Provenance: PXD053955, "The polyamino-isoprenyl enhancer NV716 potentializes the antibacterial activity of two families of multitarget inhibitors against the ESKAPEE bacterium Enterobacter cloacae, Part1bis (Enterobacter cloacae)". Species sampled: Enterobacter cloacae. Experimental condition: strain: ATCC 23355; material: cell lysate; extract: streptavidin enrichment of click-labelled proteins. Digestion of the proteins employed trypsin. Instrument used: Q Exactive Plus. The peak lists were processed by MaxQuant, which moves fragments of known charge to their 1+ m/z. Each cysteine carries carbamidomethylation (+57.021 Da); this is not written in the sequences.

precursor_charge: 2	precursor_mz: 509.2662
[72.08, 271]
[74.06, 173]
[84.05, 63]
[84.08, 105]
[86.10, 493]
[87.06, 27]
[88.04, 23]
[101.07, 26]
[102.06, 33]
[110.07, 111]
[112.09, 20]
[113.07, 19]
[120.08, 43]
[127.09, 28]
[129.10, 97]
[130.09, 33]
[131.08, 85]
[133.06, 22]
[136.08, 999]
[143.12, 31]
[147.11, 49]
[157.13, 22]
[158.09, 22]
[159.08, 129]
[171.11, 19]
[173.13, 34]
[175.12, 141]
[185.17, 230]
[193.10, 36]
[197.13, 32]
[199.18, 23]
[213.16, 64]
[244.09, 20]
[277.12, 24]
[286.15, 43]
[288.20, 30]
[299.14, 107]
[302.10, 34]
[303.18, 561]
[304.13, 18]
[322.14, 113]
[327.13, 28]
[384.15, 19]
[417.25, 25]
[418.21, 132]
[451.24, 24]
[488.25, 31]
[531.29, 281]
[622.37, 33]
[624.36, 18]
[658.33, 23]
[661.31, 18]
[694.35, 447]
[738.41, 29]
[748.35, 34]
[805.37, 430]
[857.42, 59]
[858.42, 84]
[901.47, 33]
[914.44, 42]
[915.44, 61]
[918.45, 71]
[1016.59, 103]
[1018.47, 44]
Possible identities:
#1 VLGSEDELR (confidence 99%)
Formula: C42H72N12O17 | Precursor mass error: +3.9 ppm | Order not shown by the fragments: E5-D6
Interpreted peaks:
[72.08, 271] [imm(V)]
[74.06, 173] [?]
[84.05, 63] [imm(E-H2O)]
[84.08, 105] [?]
[86.10, 493] [imm(L/I)]
[87.06, 27] [?]
[88.04, 23] [imm(D)]
[101.07, 26] [?]
[102.06, 33] [imm(E)]
[110.07, 111] [?]
[112.09, 20] [imm(R-NH3)]
[113.07, 19] [?]
[120.08, 43] [?]
[127.09, 28] [?]
[129.10, 97] [?]
[130.09, 33] [?]
[131.08, 85] [?]
[133.06, 22] [?]
[136.08, 999] [?]
[143.12, 31] [?]
[147.11, 49] [?]
[157.13, 22] [?]
[158.09, 22] [y1-NH3]
[159.08, 129] [?]
[171.11, 19] [?]
[173.13, 34] [?]
[175.12, 141] [y1]
[185.17, 230] [a2]
[193.10, 36] [?]
[197.13, 32] [?]
[199.18, 23] [?]
[213.16, 64] [b2]
[244.09, 20] [?]
[277.12, 24] [?]
[286.15, 43] [?]
[288.20, 30] [y2]
[299.14, 107] [?]
[302.10, 34] [?]
[303.18, 561] [?]
[304.13, 18] [?]
[322.14, 113] [?]
[327.13, 28] [?]
[384.15, 19] [?]
[417.25, 25] [y3]
[418.21, 132] [?]
[451.24, 24] [?]
[488.25, 31] [?]
[531.29, 281] [?]
[622.37, 33] [?]
[624.36, 18] [?]
[658.33, 23] [?]
[661.31, 18] [y5]
[694.35, 447] [?]
[738.41, 29] [?]
[748.35, 34] [y6]
[805.37, 430] [y7]
[857.42, 59] [?]
[858.42, 84] [?]
[901.47, 33] [?]
[914.44, 42] [?]
[915.44, 61] [?]
[918.45, 71] [y8]
[1016.59, 103] [?]
[1018.47, 44] [?]